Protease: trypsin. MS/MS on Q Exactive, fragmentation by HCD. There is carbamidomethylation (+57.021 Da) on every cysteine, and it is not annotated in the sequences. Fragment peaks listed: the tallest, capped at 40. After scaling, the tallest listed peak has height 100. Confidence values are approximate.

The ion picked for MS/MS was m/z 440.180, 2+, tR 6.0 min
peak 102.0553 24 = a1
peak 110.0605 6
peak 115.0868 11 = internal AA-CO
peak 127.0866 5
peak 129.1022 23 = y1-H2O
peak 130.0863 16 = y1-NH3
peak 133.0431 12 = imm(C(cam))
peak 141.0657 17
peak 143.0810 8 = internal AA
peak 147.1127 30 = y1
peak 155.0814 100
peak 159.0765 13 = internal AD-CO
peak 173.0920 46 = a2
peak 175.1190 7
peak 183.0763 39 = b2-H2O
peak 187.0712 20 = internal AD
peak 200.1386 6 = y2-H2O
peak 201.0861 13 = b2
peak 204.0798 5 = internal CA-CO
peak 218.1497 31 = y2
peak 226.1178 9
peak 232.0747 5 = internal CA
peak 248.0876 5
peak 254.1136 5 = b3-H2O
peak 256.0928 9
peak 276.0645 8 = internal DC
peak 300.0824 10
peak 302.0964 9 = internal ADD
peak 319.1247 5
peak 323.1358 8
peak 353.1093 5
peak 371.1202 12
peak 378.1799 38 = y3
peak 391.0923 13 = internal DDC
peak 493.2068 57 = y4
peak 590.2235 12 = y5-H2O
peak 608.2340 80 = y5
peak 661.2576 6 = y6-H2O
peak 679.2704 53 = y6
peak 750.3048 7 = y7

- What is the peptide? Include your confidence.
  EAADDCAK
Assignment confidence: 0.99

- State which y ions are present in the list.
  y1, y2, y3, y4, y5, y6 and y7.

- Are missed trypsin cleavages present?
  None present.

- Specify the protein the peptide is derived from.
  Stalled ribosome sensor GCN1 (GCN1, Q92616), residues 1477 to 1484.

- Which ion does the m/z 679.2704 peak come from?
  m/z 679.2704 is due to y6, that is, the last 6 residues (ADDCAK), charge 1+.